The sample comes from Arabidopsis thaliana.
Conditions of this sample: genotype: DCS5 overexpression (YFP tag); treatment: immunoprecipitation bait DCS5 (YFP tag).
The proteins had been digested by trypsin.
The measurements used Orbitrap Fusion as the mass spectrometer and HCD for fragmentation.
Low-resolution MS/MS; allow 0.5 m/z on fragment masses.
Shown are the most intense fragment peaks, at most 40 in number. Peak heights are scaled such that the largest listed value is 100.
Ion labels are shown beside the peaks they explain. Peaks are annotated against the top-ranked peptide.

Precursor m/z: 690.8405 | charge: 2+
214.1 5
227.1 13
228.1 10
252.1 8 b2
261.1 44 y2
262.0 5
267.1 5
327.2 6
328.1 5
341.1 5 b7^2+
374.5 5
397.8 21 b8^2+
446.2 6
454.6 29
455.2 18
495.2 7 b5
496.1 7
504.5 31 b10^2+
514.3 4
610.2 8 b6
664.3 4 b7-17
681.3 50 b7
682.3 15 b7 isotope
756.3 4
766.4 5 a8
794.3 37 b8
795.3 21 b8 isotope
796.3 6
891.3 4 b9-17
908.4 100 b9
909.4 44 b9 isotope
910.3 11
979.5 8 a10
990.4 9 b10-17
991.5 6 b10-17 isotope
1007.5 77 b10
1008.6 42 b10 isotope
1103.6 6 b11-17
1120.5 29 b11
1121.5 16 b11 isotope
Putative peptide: NHGGEDAINVIIE
Reliability: 99%
Mods: none; Molecular formula: C58H93N17O22; Error: -1.2 ppm; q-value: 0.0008; Observed mass: 1379.666 Da; Peptide ends: one end was not made by the enzyme; Order not fixed by the main ion series: N1-H2, G3-E5, I12-E13